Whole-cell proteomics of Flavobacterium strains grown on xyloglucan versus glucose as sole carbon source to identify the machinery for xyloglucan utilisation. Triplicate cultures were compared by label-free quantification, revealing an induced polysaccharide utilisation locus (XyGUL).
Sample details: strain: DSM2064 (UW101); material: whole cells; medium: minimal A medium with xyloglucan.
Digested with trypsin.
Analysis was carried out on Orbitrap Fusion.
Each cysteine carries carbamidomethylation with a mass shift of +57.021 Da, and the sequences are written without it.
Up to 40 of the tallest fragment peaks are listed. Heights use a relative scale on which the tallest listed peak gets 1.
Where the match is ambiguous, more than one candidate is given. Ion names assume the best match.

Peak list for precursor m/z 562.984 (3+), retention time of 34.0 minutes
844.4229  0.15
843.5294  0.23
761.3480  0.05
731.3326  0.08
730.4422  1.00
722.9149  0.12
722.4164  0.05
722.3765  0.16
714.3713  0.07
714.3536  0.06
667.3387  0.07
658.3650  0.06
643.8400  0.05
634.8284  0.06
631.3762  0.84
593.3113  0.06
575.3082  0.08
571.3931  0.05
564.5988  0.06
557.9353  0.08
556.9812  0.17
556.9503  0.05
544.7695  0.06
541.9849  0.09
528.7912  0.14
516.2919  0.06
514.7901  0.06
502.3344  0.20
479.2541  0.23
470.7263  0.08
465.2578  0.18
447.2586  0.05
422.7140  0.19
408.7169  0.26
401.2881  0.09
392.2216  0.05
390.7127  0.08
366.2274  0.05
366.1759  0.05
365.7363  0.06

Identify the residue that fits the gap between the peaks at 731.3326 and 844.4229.
The gap amounts to 113.0903; the matching residue is leucine or isoleucine (L/I) at residue mass 113.0841.

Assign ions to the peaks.
401.29 y3, 502.33 y4, 631.38 y5, 730.44 y6, 843.53 y7, 658.37 y11^2+, 722.42 y12^2+, 731.33 b6, 366.18 b6^2+, 844.42 b7, 422.71 b7^2+, 479.25 b8^2+, 528.79 b9^2+, 593.31 b10^2+, 643.84 b11^2+, 667.34 b6-CH4SO, 634.83 b11-H2O^2+, 556.98 precursor-H2O^3+

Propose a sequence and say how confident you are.
DKKPDM[Oxidation]ILVETIIR
Confidence: high

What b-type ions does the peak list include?
b6, b7, b8, b9, b10 and b11.

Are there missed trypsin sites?
Yes, 1: after K2.

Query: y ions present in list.
y3, y4, y5, y6, y7, y11 and y12.